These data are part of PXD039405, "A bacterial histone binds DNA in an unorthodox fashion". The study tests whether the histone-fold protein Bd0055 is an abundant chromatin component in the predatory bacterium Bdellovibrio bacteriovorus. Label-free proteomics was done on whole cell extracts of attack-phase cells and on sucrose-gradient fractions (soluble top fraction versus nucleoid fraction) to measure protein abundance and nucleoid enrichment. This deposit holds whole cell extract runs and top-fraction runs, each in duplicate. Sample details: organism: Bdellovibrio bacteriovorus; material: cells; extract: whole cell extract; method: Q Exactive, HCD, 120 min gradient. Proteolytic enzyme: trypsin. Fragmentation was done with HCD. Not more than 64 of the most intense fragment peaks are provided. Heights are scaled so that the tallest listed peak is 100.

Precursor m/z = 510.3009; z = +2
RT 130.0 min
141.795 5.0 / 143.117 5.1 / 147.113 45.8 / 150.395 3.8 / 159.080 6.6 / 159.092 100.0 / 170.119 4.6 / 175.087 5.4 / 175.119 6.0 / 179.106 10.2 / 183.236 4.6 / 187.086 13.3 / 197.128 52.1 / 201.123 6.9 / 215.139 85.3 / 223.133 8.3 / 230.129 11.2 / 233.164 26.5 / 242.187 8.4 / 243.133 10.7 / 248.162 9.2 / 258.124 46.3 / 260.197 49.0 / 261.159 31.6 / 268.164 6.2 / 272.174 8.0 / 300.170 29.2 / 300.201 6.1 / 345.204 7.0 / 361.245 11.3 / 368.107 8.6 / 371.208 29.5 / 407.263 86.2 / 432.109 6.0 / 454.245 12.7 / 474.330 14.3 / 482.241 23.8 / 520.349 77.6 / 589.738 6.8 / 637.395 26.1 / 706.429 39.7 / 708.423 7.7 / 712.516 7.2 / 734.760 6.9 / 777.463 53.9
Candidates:
#1 ELAWIFLK 0.99
Modifications: none | Molecular formula: C52H78N10O11 | Error: +2.1 ppm | Matched intensity: 75% | Order taken from the database: E1-L2
Fragment ions:
* 147.113 = y1
* 260.197 = y2
* 407.263 = y3
* 520.349 = y4
* 706.429 = y5
* 777.463 = y6
* 243.133 = b2
* 242.187 = y2-H2O
* 345.204 = y5-NH3^2
* 482.241 = b4-H2O
* 215.139 = a2
* 230.129 = int. AW-CO
* 233.164 = int. IF-CO
* 258.124 = int. AW
* 261.159 = int. IF
* 272.174 = int. WI-CO
* 300.170 = int. WI
* 371.208 = int. LAW
* 159.092 = immonium W